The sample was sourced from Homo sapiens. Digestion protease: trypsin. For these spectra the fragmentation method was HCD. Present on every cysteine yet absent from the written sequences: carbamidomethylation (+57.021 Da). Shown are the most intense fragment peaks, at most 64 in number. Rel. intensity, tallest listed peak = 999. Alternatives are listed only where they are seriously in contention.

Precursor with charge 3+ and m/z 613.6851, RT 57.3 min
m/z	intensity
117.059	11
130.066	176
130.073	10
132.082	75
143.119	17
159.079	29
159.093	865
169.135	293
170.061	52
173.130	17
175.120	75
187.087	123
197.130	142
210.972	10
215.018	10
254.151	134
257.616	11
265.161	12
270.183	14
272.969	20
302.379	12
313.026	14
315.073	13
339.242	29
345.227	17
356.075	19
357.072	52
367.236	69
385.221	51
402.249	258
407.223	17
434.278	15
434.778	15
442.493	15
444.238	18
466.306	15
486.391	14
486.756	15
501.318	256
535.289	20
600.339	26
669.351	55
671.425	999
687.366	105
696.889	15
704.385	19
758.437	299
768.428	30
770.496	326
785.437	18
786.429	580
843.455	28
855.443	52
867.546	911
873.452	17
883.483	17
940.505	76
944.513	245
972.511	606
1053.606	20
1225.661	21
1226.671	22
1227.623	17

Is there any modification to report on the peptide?
Negative.

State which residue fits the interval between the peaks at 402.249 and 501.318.
Difference 99.069, in line with valine (V) (residue mass 99.068).

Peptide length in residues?
17 residues long.

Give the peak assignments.
175.120 = y1; 345.227 = y3; 402.249 = y4; 501.318 = y5; 671.425 = y7; 770.496 = y8; 867.546 = y9; 434.278 = y9 2+; 444.238 = b3; 687.366 = b6; 786.429 = b7; 972.511 = b8; 486.756 = b8 2+; 535.289 = b9 2+; 1225.661 = b11; 385.221 = y4-NH3; 669.351 = b6-H2O; 768.428 = b7-H2O; 758.437 = a7; 944.513 = a8; 169.135 = internal PV-CO; 197.130 = internal PV; 254.151 = internal PVG; 270.183 = internal VGL; 367.236 = internal PVGL; 466.306 = internal PVGLV; 159.093 = W immonium; 434.778 = y9 2+ M+1; 1226.671 = b11 M+1

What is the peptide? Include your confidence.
{"WTRGVSVWPVGLVGGLR": "secure"}

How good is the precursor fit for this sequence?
+1.1 ppm, based on a calculated m/z of 613.6845.

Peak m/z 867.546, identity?
You are looking at y9 at m/z 867.546, which corresponds to the last 9 residues (PVGLVGGLR), charge 1+.

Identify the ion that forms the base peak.
m/z 671.425: y7, the last 7 residues (GLVGGLR), charge 1+.

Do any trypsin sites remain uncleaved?
Missed after R3; count 1.